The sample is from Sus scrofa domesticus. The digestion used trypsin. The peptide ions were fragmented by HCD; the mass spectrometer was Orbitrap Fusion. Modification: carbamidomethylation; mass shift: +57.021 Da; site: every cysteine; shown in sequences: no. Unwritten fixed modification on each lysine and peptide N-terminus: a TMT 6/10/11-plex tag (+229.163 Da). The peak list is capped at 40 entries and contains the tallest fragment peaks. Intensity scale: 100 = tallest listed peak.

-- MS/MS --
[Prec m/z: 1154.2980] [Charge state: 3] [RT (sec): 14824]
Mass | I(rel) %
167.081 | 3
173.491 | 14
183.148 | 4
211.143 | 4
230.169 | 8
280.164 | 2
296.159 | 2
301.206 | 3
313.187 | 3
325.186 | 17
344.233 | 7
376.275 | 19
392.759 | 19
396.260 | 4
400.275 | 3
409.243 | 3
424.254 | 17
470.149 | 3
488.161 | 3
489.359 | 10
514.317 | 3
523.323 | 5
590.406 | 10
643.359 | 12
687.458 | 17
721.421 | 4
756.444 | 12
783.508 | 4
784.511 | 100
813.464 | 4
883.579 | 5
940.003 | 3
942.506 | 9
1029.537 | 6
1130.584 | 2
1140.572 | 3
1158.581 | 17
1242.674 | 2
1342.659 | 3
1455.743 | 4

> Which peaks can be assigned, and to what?
mz,ion
376.28,y1
489.36,y2
590.41,y3
687.46,y4
344.23,y4²⁺
784.51,y5
392.76,y5²⁺
883.58,y6
1242.67,y9
301.21,b1
400.28,b2
514.32,b3
643.36,b4
756.44,b5
813.46,b6
942.51,b7
1029.54,b8
1158.58,b9
1342.66,b11
1455.74,b12
1140.57,b9-H2O
1130.58,a9
183.15,internal LP-CO
211.14,internal LP
296.16,internal PPT
313.19,internal NVV
325.19,internal PLN
409.24,internal PPTI
424.25,internal PLNV
488.16,internal QDDE
523.32,internal PLNVV
230.17,cleaved tag

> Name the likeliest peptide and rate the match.
1. AVNEIGESEPSLPLNVVIQDDEVPPTIK | very strong, 99%

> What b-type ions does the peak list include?
b1, b2, b3, b4, b5, b6, b7, b8, b9, b11 and b12.

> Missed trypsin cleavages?
Zero.